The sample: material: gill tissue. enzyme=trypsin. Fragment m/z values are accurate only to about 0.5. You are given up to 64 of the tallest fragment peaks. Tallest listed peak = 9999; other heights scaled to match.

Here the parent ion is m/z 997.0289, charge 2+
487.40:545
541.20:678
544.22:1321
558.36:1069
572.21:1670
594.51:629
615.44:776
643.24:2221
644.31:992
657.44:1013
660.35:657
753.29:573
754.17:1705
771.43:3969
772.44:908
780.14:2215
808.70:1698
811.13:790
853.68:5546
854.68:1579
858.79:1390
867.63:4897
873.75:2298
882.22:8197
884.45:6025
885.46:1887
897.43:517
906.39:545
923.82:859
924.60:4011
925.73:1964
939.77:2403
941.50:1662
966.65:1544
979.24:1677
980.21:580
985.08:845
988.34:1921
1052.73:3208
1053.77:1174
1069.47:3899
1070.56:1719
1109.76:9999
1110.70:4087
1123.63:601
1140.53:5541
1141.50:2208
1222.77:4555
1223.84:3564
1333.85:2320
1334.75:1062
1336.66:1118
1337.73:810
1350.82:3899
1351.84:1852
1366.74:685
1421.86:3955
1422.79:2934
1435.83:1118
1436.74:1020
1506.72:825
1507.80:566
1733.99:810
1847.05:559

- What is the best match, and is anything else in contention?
  DDFGHAQLGGAAPVVANLIK (99%)

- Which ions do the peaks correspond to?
  y4: 487.40
a5: 544.22
y5: 558.36
b5: 572.21
a6: 615.44
b6: 643.24
b6+i: 644.31
y6: 657.44
b7-H2O: 753.29
b7-NH3 or b16^2: 754.17
b7: 771.43
b7+i: 772.44
y16^2: 780.14
y17^2: 808.70
b17^2: 811.13
y8: 853.68
y8+i: 854.68
b18^2: 867.63
y18^2: 882.22
b8: 884.45
b8+i: 885.46
y9: 924.60
y9+i: 925.73
y19^2: 939.77
b9: 941.50
prec-H2O^2: 988.34
y11: 1052.73
y11+i: 1053.77
b11: 1069.47
b11+i: 1070.56
y12: 1109.76
y12+i: 1110.70
b12-NH3: 1123.63
b12: 1140.53
b12+i: 1141.50
y13: 1222.77
y13+i: 1223.84
y14-NH3: 1333.85
y14-NH3+i: 1334.75
b14: 1336.66
b14+i: 1337.73
y14: 1350.82
y14+i: 1351.84
y15: 1421.86
y15+i: 1422.79
b15: 1435.83
b15+i: 1436.74
b16: 1506.72
b16+i: 1507.80
b18: 1733.99
b19: 1847.05

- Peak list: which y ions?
  y4, y5, y6, y8, y9, y11, y12, y13, y14, y15, y16, y17, y18 and y19.